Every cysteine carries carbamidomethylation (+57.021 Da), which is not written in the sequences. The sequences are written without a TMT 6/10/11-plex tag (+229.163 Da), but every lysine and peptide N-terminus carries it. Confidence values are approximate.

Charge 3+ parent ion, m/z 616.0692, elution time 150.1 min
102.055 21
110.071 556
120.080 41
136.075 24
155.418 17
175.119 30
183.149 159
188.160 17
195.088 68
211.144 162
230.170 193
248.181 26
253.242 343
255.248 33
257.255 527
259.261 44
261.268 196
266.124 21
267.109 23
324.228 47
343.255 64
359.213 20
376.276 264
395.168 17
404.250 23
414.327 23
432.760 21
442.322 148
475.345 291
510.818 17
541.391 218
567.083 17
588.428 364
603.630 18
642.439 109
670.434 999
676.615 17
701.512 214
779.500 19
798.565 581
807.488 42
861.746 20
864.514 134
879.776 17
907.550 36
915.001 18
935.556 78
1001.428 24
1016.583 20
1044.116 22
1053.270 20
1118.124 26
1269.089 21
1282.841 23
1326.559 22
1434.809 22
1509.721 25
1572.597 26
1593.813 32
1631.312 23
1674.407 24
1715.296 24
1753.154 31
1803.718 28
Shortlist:
* LVVQ(deam)HGAIPLLVK (confidence 50%)
* LVVQ(deam)HGAIPILVK (confidence 50%)
I/L variants: identical fragment masses.
Neutral mass: 1845.186 Da
Annotated peaks, taking the likeliest candidate:
670.434,b4
798.565,y5
110.071,imm. H
588.428,y3
475.345,y2
376.276,y1
541.391,b3
701.512,y4
230.170,tag ion
211.144,internal IP
183.149,internal IP-CO
442.322,b2
864.514,b6
642.439,a4
935.556,b7
195.088,internal HG
343.255,b1
324.228,internal IPL
807.488,b5
907.550,a7
267.109,internal Q(deam)H
414.327,a2
404.250,b5++
266.124,internal HGA
432.760,b6++
779.500,a5
395.168,internal Q(deam)HGA

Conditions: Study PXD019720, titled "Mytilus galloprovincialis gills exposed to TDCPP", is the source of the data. The material is from Mytilus galloprovincialis. Sample details: run type: fraction series; material: gills; mixed conditions: control, solvent control (acetone) and TDCPP 10 µg/L at 7 and 28 days; extract: high pH reversed-phase peptide fraction; fraction: fraction 7. Protein digestion was performed with trypsin. Spectra from LTQ Orbitrap Elite.